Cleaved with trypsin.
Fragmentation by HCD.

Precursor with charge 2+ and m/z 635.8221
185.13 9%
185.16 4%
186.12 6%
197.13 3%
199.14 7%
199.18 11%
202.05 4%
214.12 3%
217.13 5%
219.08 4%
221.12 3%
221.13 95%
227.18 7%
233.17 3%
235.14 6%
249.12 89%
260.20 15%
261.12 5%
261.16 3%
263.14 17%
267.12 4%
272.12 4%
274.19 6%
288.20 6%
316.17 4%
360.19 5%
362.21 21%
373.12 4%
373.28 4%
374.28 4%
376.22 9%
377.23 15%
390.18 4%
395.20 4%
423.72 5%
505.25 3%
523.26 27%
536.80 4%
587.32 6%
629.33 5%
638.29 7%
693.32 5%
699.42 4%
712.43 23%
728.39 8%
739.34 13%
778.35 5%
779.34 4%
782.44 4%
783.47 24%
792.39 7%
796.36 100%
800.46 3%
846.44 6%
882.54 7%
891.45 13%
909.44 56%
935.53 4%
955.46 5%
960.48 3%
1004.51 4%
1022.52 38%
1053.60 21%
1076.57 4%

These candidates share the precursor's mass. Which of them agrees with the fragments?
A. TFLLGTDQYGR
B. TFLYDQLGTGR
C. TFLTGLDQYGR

Option: A; peptide: TFLLGTDQYGR. The number of matched b and y ions is 9 for A, 4 for B and 7 for C.

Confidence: 0.99
Fragment matches: 199.18 int(LL-CO); 221.13 a2+; 227.18 int(LL); 233.17 int(FL-CO); 249.12 b2+; 261.16 int(FL); 362.21 b3+; 395.20 y3+; 505.25 y4-H2O+; 523.26 y4+; 638.29 y5+; 739.34 y6+; 778.35 y7-H2O+; 779.34 y7-NH3+; 796.36 y7+; 909.44 y8+; 1004.51 y9-H2O+; 1022.52 y9+